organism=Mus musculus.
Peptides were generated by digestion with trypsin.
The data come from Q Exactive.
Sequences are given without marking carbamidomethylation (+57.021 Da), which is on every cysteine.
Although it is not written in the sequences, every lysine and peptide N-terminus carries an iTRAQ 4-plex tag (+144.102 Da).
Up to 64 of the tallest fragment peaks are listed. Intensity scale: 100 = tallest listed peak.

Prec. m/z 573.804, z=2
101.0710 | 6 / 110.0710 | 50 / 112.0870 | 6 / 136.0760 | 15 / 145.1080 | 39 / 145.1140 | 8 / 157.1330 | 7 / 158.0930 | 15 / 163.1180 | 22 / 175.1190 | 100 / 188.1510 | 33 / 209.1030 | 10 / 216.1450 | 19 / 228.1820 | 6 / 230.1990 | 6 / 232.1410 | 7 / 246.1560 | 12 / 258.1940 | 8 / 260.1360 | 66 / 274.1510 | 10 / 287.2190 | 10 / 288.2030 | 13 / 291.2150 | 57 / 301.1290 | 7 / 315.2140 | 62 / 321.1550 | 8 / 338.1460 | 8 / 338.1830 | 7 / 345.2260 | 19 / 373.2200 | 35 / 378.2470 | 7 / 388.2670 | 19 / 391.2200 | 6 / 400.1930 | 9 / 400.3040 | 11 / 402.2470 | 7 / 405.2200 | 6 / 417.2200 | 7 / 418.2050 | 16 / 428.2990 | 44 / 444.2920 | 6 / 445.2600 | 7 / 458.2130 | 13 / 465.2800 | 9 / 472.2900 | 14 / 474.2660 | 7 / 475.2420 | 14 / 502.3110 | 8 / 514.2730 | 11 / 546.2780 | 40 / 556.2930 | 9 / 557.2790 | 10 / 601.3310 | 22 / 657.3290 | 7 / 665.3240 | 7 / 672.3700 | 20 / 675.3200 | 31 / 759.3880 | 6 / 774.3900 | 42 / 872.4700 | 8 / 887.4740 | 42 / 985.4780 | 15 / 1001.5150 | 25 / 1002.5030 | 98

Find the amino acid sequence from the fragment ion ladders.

A neutral mass of 1145.593 Da follows from the precursor at m/z 573.804 with charge 2+.

The y series is read from the C-terminus and starts from water plus a proton (19.018):
y1 175.1190: +156.1012 = R
y2 338.1830: +163.0640 = Y
y3 475.2420: +137.0590 = H
y4 546.2780: +71.0360 = A
y5 675.3200: +129.0420 = E
y6 774.3900: +99.0700 = V
y7 887.4740: +113.0840 = L/I
What is left from the last y ion to MH+: 259.13 = D with the terminal +144.10

b series, reading in from the N-terminus, initial value a proton (1.007):
b1 260.1360: +259.1287 = D with the terminal +144.10
b2 373.2200: +113.0840 = L/I
b3 472.2900: +99.0700 = V
b4 601.3310: +129.0410 = E
b5 672.3700: +71.0390 = A
Final b -> MH+ less water: 456.22 = a gap, left open

The matching sequence is DIVEAHYR, which has a calculated mass of 1145.595 Da. The mass differences alone cannot distinguish L from I.

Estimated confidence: near certain
Identified fragments:
175.1190 y1
260.1360 b1
110.0710 Imm-H
774.3900 y6
887.4740 y7
546.2780 y4
145.1080 cleaved tag
373.2200 b2
675.3200 y5
601.3310 b4
672.3700 b5
345.2260 a2
158.0930 y1-17
136.0760 Imm-Y
472.2900 b3
475.2420 y3
458.2130 y3-17
209.1030 internal AH
321.1550 y2-17
338.1460 internal EAH
338.1830 y2
232.1410 a1
301.1290 internal HY
405.2200 b6(2+)
112.0870 Imm-R-17
444.2920 a3